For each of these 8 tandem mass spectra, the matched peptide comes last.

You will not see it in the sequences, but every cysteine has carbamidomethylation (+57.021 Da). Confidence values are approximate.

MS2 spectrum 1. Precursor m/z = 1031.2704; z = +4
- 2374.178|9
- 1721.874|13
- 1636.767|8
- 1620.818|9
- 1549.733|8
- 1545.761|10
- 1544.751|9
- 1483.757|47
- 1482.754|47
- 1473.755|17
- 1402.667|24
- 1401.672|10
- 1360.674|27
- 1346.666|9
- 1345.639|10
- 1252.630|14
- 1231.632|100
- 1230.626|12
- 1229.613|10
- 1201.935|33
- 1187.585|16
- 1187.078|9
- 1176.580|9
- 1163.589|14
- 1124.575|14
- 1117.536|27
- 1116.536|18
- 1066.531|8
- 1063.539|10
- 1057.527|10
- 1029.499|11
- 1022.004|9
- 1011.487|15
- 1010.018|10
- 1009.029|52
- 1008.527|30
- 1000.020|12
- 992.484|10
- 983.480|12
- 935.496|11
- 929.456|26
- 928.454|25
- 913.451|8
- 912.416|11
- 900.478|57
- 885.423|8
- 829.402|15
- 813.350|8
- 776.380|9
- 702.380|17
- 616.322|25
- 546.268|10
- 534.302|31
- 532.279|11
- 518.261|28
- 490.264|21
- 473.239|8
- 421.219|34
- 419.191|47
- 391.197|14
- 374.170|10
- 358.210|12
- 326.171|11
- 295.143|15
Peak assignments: 702.380 -> y6, 900.478 -> y8, 1063.539 -> y9, 532.279 -> y9++, 1231.632 -> y11, 616.322 -> y11++, 1360.674 -> y12, 1473.755 -> y13, 1620.818 -> y14, 1721.874 -> y15, 1176.580 -> y21++, 1201.935 -> y32+++, 419.191 -> b4, 518.261 -> b5, 391.197 -> a4, 490.264 -> a5
Call: GDVFVPMESRPDVVLQGNQMSITFLEPAYPTPGHVHR via the M+1 peak
Posterior probability: 90%
Alternatives: none
PTMs: none | Chemical formula: C184H282N50O54S2 | Intensity explained: 37% | From protein: Laminin subunit alpha-5 (LAMA5, O15230) | Location: 1723-1759 | Measured neutral mass: 4121.052 Da (M+1 peak)

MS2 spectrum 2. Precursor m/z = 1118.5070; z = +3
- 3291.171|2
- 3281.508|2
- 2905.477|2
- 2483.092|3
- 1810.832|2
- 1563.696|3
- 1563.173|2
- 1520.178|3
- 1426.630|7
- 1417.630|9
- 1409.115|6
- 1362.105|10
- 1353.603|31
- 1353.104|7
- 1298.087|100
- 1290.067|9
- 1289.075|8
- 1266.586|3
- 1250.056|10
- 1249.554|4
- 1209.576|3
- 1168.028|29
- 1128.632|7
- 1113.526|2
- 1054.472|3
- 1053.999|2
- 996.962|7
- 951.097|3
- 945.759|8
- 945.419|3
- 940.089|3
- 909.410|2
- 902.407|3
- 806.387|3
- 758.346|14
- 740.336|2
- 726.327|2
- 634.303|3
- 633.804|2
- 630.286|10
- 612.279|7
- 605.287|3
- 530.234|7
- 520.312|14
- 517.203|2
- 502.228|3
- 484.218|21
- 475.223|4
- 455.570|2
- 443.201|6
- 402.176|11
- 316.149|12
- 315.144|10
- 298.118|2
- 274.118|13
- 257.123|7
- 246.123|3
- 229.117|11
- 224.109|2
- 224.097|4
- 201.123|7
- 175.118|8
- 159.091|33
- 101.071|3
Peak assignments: 175.118 -> y1, 475.223 -> y4, 612.279 -> y5, 726.327 -> y6, 1209.576 -> y10, 605.287 -> y10++, 1266.586 -> y11, 633.804 -> y11++, 1053.999 -> y19++, 1168.028 -> y21++, 1249.554 -> y22++, 1298.087 -> y23++, 1362.105 -> y24++, 229.117 -> b2, 316.149 -> b3, 502.228 -> b4, 630.286 -> b5, 758.346 -> b6, 909.410 -> y8-NH3, 1289.075 -> y23-H2O++, 1353.104 -> y24-H2O++, 1353.603 -> y24-NH3++, 1417.630 -> y25-NH3++, 484.218 -> b4-H2O, 740.336 -> b6-H2O, 201.123 -> a2, 246.123 -> internal SW-CO, 257.123 -> internal QQ, 274.118 -> internal SW, 315.144 -> internal WQ, 402.176 -> internal SWQ, 443.201 -> internal WQQ, 530.234 -> internal SWQQ, 101.071 -> imm(Q), 159.091 -> imm(W), 634.303 -> y11++ 13C, 1250.056 -> y22++ 13C
Call: DISWQQPYPMDFYAGSSLGPWTVNHGQDR via the M+1 peak
Posterior probability: 90%
Alternatives: none
PTMs: none | Chemical formula: C151H210N40O46S | Intensity explained: 79% | From protein: 2-(3-amino-3-carboxypropyl)histidine synthase subunit 1 (DPH1, Q9BZG8) | Location: 369-397 | Measured neutral mass: 3352.499 Da (M+1 peak)

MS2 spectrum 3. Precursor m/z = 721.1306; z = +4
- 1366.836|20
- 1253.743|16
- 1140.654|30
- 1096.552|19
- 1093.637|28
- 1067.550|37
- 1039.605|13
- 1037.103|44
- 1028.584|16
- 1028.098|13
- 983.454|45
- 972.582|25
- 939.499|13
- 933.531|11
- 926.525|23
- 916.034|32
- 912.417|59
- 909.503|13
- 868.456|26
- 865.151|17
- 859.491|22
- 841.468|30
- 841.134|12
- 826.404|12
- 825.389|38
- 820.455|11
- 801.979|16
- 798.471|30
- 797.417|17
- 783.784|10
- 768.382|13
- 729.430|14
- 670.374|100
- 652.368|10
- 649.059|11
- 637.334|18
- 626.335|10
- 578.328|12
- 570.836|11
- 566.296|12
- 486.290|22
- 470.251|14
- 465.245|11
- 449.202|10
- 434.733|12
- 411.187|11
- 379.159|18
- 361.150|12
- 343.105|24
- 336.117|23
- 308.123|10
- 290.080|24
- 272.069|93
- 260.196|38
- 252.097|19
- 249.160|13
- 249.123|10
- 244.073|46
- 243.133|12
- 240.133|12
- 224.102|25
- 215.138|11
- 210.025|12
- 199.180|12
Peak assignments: 260.196 -> y2, 486.290 -> y4, 670.374 -> y6, 798.471 -> y7, 926.525 -> y8, 1039.605 -> y9, 1140.654 -> y10, 570.836 -> y10++, 1253.743 -> y11, 1366.836 -> y12, 801.979 -> y14++, 859.491 -> y15++, 916.034 -> y16++, 972.582 -> y17++, 1037.103 -> y18++, 1093.637 -> y19++, 729.430 -> y19+++, 783.784 -> y20+++, 841.134 -> y22+++, 290.080 -> b2, 652.368 -> y6-H2O, 909.503 -> y8-NH3, 1028.098 -> y18-H2O++, 1028.584 -> y18-NH3++, 272.069 -> b2-H2O, 343.105 -> b3-H2O, 215.138 -> internal LT, 243.133 -> internal LE, 336.117 -> internal N[Deamidated]GY, 411.187 -> internal PSPE, 449.202 -> internal N[Deamidated]GYL, 465.245 -> internal LDHV, 841.468 -> y22+++ 13C
Call: ECAN[Deamidated]GYLELLDHVLLTLQKPSPELK
Posterior probability: 95%
Alternatives: none
PTMs: deamidation on N4 | Chemical formula: C129H209N31O41S | Intensity explained: 58% | From protein: Talin-1 (TLN1, Q9Y490) | Location: 2242-2266 | Measured neutral mass: 2880.493 Da
Another precursor seems to contribute: LPQLVDMAAQIASGMAYVER, charge 3, m/z 721.70; its peaks: 566.296 -> y4, 797.417 -> b7, 825.389 -> y7, 868.456 -> b8, 912.417 -> y8, 939.499 -> b9, 983.454 -> y9, 1067.550 -> b10

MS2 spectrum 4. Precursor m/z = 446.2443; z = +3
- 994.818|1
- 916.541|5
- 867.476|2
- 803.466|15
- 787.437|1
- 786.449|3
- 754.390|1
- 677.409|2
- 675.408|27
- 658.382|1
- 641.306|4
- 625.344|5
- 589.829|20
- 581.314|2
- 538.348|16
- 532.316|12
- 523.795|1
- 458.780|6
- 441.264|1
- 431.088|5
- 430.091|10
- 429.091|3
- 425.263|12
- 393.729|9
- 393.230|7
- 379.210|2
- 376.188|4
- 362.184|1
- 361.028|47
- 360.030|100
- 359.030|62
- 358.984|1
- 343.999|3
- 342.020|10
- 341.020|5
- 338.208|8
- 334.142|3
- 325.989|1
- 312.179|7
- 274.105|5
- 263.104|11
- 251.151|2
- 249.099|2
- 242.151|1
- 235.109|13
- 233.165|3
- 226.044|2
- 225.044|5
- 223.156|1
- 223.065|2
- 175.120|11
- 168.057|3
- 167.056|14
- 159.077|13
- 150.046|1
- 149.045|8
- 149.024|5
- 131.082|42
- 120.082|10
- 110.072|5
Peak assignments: 175.120 -> y1, 312.179 -> y2, 425.263 -> y3, 538.348 -> y4, 675.408 -> y5, 338.208 -> y5++, 803.466 -> y6, 458.780 -> y7++, 532.316 -> y8++, 589.829 -> y9++, 625.344 -> y10++, 159.077 -> b2, 274.105 -> b3, 658.382 -> y5-NH3, 523.795 -> y8-NH3++, 581.314 -> y9-NH3++, 131.082 -> a2, 223.156 -> internal HL-CO, 235.109 -> internal N[Deamidated]F-CO, 242.151 -> internal LQ, 251.151 -> internal HL, 263.104 -> internal N[Deamidated]F, 334.142 -> internal AN[Deamidated]F, 376.188 -> internal N[Deamidated]FL, 379.210 -> internal LQH, 110.072 -> imm(H), 120.082 -> imm(F)
Call: SAN[Deamidated]FLQHLLHR
Posterior probability: 99%
Alternatives: none
PTMs: deamidation on N3 | Chemical formula: C60H93N19O16 | Intensity explained: 44% | From protein: E3 ubiquitin-protein ligase RNF166 (RNF166, Q96A37) | Location: 197-207 | Measured neutral mass: 1335.711 Da

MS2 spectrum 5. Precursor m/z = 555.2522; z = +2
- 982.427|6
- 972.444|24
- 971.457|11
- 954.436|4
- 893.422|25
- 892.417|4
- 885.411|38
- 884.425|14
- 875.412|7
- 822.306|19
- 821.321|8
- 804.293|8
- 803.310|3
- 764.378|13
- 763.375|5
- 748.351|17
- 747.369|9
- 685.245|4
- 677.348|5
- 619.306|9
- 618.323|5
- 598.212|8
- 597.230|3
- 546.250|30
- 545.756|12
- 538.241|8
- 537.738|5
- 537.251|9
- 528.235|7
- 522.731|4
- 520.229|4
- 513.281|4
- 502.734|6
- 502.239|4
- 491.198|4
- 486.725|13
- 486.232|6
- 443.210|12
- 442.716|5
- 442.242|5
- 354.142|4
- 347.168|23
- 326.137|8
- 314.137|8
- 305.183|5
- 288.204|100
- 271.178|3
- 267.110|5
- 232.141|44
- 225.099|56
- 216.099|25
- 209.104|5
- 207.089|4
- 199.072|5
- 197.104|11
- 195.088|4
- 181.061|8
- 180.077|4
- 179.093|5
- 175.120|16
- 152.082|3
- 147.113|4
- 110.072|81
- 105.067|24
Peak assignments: 175.120 -> y1, 288.204 -> y2, 619.306 -> y5, 748.351 -> y6, 885.411 -> y7, 443.210 -> y7++, 972.444 -> y8, 486.725 -> y8++, 225.099 -> b2, 491.198 -> b4, 354.142 -> b6++, 822.306 -> b7, 271.178 -> y2-NH3, 954.436 -> y8-H2O, 207.089 -> b2-H2O, 804.293 -> b7-H2O, 197.104 -> a2, 546.250 -> parent-H2O++, 267.110 -> internal HE, 110.072 -> imm(H)
Call: HSHESQ[Deamidated]DLR
Posterior probability: 98%
Alternatives: none
PTMs: deamidation on Q6 | Chemical formula: C44H68N16O18 | Intensity explained: 54% | From protein: Histidine-rich glycoprotein (HRG, P04196) | Location: 112-120 | Measured neutral mass: 1108.490 Da

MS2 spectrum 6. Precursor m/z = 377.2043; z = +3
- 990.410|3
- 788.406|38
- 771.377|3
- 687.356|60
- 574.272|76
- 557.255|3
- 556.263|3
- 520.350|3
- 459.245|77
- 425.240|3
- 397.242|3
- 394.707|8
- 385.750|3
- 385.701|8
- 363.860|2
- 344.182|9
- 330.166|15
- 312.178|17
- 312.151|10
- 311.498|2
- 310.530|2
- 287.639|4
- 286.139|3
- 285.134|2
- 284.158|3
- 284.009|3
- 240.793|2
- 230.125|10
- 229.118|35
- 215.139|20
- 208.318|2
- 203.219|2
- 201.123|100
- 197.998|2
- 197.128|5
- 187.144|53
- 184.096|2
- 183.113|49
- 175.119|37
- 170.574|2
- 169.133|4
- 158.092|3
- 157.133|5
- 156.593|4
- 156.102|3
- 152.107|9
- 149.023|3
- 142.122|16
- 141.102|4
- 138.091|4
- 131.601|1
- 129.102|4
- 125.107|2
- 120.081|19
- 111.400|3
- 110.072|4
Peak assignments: 175.119 -> y1, 312.178 -> y2, 156.593 -> y2++, 459.245 -> y3, 230.125 -> y3++, 574.272 -> y4, 287.639 -> y4++, 687.356 -> y5, 344.182 -> y5++, 788.406 -> y6, 394.707 -> y6++, 229.118 -> b2, 158.092 -> y1-NH3, 556.263 -> y4-H2O, 771.377 -> y6-NH3, 385.701 -> y6-H2O++, 425.240 -> b4-H2O, 201.123 -> a2, 187.144 -> internal LT-CO, 197.128 -> internal LT-H2O, 215.139 -> internal LT, 285.134 -> internal FH, 330.166 -> internal N[Deamidated]LT, 110.072 -> imm(H), 120.081 -> imm(F)
Call: LN[Deamidated]LTLDFHR
Posterior probability: 99%
Alternatives: none
PTMs: deamidation on N2 | Chemical formula: C51H80N14O15 | Intensity explained: 80% | From protein: Mucolipin-3 (MCOLN3, Q8TDD5) | Location: 204-212 | Measured neutral mass: 1128.591 Da

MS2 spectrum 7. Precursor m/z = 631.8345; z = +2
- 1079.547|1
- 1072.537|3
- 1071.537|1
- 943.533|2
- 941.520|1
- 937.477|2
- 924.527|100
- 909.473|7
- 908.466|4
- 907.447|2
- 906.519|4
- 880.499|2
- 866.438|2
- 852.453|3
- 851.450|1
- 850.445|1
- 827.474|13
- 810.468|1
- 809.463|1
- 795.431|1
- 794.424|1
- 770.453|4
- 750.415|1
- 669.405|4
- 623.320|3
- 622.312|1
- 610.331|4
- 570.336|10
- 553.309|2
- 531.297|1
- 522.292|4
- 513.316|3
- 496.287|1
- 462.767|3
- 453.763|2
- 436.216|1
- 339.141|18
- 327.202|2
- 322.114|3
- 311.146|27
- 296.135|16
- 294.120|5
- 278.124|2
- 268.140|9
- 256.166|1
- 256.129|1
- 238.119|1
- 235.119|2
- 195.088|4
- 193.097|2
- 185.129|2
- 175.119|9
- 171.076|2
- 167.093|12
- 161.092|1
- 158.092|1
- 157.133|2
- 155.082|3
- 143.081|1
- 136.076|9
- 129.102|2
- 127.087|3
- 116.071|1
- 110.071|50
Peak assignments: 175.119 -> y1, 513.316 -> y5, 570.336 -> y6, 669.405 -> y7, 770.453 -> y8, 827.474 -> y9, 924.527 -> y10, 462.767 -> y10++, 531.297 -> y11++, 339.141 -> b3, 158.092 -> y1-NH3, 496.287 -> y5-NH3, 553.309 -> y6-NH3, 809.463 -> y9-H2O, 906.519 -> y10-H2O, 453.763 -> y10-H2O++, 522.292 -> y11-H2O++, 311.146 -> a3, 623.320 -> parent-NH3++, 127.087 -> internal PG-CO, 155.082 -> internal PG, 167.093 -> internal GH-CO, 195.088 -> internal GH, 235.119 -> internal HP, 238.119 -> internal PGT-H2O, 256.129 -> internal PGT, 110.071 -> imm(H), 810.468 -> y9-H2O 13C
Call: [Carbamyl]-TGHPGTVGPAGIR
Posterior probability: 99%
Alternatives: none
PTMs: carbamylation on the N-terminus | Chemical formula: C53H87N19O17 | Intensity explained: 74% | From protein: Collagen alpha-2(I) chain (COL1A2, P08123) | Location: 1068-1080 | Measured neutral mass: 1261.654 Da

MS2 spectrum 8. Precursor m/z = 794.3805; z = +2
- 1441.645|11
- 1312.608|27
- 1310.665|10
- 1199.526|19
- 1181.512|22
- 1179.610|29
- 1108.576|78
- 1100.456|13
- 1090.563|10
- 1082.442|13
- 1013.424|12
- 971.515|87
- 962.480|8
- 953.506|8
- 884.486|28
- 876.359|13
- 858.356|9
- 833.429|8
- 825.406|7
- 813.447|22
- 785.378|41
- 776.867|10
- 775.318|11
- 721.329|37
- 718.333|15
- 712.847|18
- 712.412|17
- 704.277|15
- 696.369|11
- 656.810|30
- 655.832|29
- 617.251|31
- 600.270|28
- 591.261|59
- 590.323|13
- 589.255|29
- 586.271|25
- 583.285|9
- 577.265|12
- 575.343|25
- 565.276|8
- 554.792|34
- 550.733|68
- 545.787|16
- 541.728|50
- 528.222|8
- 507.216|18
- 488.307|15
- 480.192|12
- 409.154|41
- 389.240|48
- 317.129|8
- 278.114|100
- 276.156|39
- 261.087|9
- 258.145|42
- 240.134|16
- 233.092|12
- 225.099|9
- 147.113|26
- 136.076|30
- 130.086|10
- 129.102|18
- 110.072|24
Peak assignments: 147.113 -> y1, 276.156 -> y2, 389.240 -> y3, 488.307 -> y4, 575.343 -> y5, 813.447 -> y7, 884.486 -> y8, 971.515 -> y9, 1108.576 -> y10, 554.792 -> y10++, 1179.610 -> y11, 1310.665 -> y12, 655.832 -> y12++, 712.847 -> y13++, 278.114 -> b2, 409.154 -> b3, 480.192 -> b4, 617.251 -> b5, 704.277 -> b6, 775.318 -> b7, 876.359 -> b8, 1013.424 -> b9, 507.216 -> b9++, 1100.456 -> b10, 550.733 -> b10++, 1199.526 -> b11, 600.270 -> b11++, 1312.608 -> b12, 656.810 -> b12++, 1441.645 -> b13, 721.329 -> b13++, 129.102 -> y1-H2O, 130.086 -> y1-NH3, 258.145 -> y2-H2O, 953.506 -> y9-H2O, 1090.563 -> y10-H2O, 545.787 -> y10-H2O++, 261.087 -> b2-NH3, 858.356 -> b8-H2O, 1082.442 -> b10-H2O, 541.728 -> b10-H2O++, 1181.512 -> b11-H2O, 591.261 -> b11-H2O++, 589.255 -> a5, 785.378 -> parent-H2O++, 225.099 -> internal HS, 317.129 -> internal NMA, 110.072 -> imm(H), 136.076 -> imm(Y)
Call: YNMAHSATHSVIEK
Posterior probability: 99%
Alternatives: none
PTMs: none | Chemical formula: C68H106N20O22S | Intensity explained: 88% | From protein: Putative nuclease HARBI1 (HARBI1, Q96MB7) | Location: 249-262 | Measured neutral mass: 1586.746 Da

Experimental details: The specimen is from Homo sapiens. Proteins were digested with trypsin. Fragmentation used: HCD.